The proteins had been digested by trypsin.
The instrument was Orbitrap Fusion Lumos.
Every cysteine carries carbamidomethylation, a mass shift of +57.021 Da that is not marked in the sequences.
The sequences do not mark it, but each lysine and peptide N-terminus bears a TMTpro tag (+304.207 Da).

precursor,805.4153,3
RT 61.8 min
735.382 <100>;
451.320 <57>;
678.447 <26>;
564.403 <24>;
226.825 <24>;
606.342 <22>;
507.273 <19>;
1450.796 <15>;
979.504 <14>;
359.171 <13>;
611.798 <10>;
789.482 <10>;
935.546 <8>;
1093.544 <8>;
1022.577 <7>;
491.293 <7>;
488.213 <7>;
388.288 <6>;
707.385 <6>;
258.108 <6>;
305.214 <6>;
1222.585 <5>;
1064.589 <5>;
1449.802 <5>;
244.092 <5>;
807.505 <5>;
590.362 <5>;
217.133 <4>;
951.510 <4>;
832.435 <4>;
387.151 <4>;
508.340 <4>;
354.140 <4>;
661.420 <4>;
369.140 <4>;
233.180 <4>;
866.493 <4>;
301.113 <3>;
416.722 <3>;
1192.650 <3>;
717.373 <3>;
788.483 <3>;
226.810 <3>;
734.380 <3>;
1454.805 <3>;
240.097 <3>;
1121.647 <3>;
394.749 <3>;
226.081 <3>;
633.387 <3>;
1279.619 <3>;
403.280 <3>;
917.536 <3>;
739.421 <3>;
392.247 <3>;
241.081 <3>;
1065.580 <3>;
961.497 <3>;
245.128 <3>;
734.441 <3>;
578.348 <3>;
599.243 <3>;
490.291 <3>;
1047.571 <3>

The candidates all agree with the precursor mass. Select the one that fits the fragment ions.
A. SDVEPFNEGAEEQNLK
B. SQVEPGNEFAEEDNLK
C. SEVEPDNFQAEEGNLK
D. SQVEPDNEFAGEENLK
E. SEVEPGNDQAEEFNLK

Selected: A, SDVEPFNEGAEEQNLK. The counts of b and y ions that match are 15 for A, 4 for B, 8 for C, 7 for D and 4 for E.

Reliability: confident
Peak assignments: 217.133 = internal-PF-CO, 226.081 = internal-NE-H2O, 240.097 = internal-EQ-H2O, 244.092 = internal-NE, 245.128 = internal-PF, 258.108 = internal-EQ, 301.113 = internal-NEG, 305.214 = whole tag, 359.171 = internal-PFN, 369.140 = internal-EEQ-H2O, 387.151 = internal-EEQ, 392.247 = b1, 451.320 = y1, 488.213 = internal-EPFN, 507.273 = b2, 564.403 = y2, 578.348 = a3, 606.342 = b3, 661.420 = y3-NH3, 678.447 = y3, 707.385 = a4, 717.373 = b4-H2O, 735.382 = b4, 789.482 = y4-NH3, 832.435 = b5, 917.536 = y5-H2O, 935.546 = y5, 951.510 = a6, 961.497 = b6-H2O, 979.504 = b6, 1047.571 = y6-NH3, 1064.589 = y6, 1093.544 = b7, 1192.650 = y8, 1222.585 = b8, 1279.619 = b9